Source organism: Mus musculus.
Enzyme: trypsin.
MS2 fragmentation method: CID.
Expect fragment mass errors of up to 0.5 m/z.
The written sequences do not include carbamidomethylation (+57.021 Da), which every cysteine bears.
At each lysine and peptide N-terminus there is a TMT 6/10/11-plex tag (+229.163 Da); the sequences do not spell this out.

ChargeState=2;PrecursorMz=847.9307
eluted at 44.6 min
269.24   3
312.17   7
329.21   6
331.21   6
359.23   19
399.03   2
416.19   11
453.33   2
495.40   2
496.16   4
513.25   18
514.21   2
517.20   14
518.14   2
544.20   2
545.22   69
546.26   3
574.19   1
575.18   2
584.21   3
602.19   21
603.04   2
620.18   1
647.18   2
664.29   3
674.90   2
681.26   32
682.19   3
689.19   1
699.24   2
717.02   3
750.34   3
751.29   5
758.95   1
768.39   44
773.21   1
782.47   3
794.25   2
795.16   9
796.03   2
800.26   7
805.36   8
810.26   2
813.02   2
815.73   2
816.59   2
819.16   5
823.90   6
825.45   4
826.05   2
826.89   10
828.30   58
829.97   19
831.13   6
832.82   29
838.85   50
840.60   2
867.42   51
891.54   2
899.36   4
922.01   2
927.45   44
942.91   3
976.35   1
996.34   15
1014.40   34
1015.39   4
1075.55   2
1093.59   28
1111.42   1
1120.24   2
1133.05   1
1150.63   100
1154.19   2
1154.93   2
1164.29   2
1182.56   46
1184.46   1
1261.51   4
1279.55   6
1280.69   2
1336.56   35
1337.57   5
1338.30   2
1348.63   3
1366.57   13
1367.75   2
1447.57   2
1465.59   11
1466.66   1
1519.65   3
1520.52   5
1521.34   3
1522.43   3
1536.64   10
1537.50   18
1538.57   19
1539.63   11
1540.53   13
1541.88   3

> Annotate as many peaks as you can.
329.21 y3 | 513.25 y5 | 681.26 y7 | 768.39 y8 | 867.42 y9 | 1093.59 y11 | 1150.63 y12 | 1336.56 y14 | 359.23 b1 | 545.22 b3 | 602.19 b4 | 828.30 b6 | 927.45 b7 | 1014.40 b8 | 1182.56 b10 | 1366.57 b12 | 312.17 y3-NH3 | 496.16 y5-NH3 | 664.29 y7-NH3 | 750.34 y8-H2O | 751.29 y8-NH3 | 1348.63 b12-H2O | 331.21 a1 | 517.20 a3 | 800.26 a6 | 899.36 a7 | 416.19 y4 or b2 | 996.34 y10 or b8-H2O | 838.85 precursor-H2O^2 | 514.21 y5 iso1 | 546.26 b3 iso1 | 603.04 b4 iso1 | 682.19 y7 iso1 | 1015.39 b8 iso1 | 1337.57 y14 iso1 | 1367.75 b12 iso1

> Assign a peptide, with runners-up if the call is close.
EGEGPEVSPAPSPGR
Certainty: 99%
Runners-up: -

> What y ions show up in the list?
y3, y5, y7, y8, y9, y11, y12 and y14.

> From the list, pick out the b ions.
b1, b3, b4, b6, b7, b8, b10 and b12.

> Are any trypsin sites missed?
Missed sites: 0.